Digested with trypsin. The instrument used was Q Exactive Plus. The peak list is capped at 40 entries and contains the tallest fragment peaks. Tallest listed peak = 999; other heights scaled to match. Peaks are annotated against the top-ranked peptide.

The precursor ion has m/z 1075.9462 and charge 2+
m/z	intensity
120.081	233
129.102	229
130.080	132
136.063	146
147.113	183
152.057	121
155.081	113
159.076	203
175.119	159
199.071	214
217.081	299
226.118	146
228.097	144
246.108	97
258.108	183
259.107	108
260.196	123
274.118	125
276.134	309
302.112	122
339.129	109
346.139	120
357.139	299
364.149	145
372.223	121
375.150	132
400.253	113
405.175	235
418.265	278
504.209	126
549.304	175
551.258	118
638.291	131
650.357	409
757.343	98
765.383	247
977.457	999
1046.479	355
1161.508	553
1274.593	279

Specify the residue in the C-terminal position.
Lysine, i.e. K.

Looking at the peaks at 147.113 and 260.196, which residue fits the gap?
The observed gap, 113.083, agrees with the residue mass of leucine or isoleucine (L/I), 113.084.

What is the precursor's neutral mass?
2149.878 Da, the result of (m/z minus 1.00728) times 2.

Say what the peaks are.
| m/z | ion |
|---|---|
| 147.113 | y1 +K |
| 260.196 | y2 +I |
| 418.265 | y4 +GT |
| 549.304 | y5 +M |
| 650.357 | y6 +T |
| 765.383 | y7 +D |
| 977.457 | y9 +PD |
| 159.076 | b2 +SA |
| 246.108 | b3 +S |
| 375.150 | b4 +E |
| 129.102 | y1-H2O |
| 400.253 | y4-H2O |
| 1046.479 | y10-H3PO4 |
| 1161.508 | y11-H3PO4 |
| 1274.593 | y12-H3PO4 |
| 228.097 | b3-H2O |
| 357.139 | b4-H2O |
| 504.209 | b5-H2O |
| 199.071 | internal-SE-H2O |
| 217.081 | internal-SE |
| 258.108 | internal-QE |
| 276.134 | internal-FQ |
| 346.139 | internal-SEF-H2O |
| 364.149 | internal-SEF |
| 405.175 | internal-EFQ |
| 120.081 | imm. F |

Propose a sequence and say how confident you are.
SASEFQELDS[Phospho]PDDTMGTIK
Est. probability: 99%

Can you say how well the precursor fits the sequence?
The calculated m/z is 1075.9454, so the error is +0.7 ppm.

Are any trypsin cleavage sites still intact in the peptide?
Missed sites: 0.

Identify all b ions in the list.
b2, b3 and b4.

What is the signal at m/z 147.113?
m/z 147.113 corresponds to y1, i.e. the last residue (K), charge 1+.